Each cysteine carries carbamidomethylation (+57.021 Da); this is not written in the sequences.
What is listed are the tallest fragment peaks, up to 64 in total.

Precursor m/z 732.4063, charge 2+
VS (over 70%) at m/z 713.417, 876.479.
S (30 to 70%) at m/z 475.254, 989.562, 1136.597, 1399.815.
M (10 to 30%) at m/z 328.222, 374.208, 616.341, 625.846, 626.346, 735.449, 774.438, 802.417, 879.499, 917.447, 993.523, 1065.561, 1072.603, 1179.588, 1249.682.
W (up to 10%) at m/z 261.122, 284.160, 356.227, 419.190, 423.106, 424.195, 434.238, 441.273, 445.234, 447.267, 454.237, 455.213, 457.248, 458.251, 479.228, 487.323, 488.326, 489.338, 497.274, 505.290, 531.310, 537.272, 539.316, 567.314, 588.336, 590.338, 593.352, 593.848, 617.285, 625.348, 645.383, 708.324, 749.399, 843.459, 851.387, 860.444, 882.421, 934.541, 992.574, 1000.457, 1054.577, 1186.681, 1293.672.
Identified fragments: 713.417 -> y6, 876.479 -> y7, 989.562 -> y8, 475.254 -> b4, 1136.597 -> y9, 1072.603 -> y9-CH4SO, 328.222 -> b3, 1249.682 -> y10, 374.208 -> int. ILM[+15.9949], 626.346 -> y10^2 13C2, 616.341 -> y10-H2O^2, 625.846 -> y10^2 13C, 625.348 -> y10^2, 261.122 -> int. YP, 537.272 -> int. LM[+15.9949]IY, 487.323 -> y4, 588.336 -> b5, 356.227 -> y3-H2O, 457.248 -> b4-H2O, 567.314 -> int. PELNI
Likeliest peptide: TILM[+15.9949]IYPELNIK - firm
Formula: C68H114N14O19S; Monoisotopic mass: 1462.8105 Da; Precursor error: -8.5 ppm; Share of listed intensity explained: 58%; Bond coverage: 6 of 11; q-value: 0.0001; Observed mass: 1462.798 Da; Order not fixed by the main ion series: T1-I2, P7-E8, L9-K12

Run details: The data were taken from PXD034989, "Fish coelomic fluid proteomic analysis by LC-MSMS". For digestion, trypsin was used. Recorded on timsTOF Pro.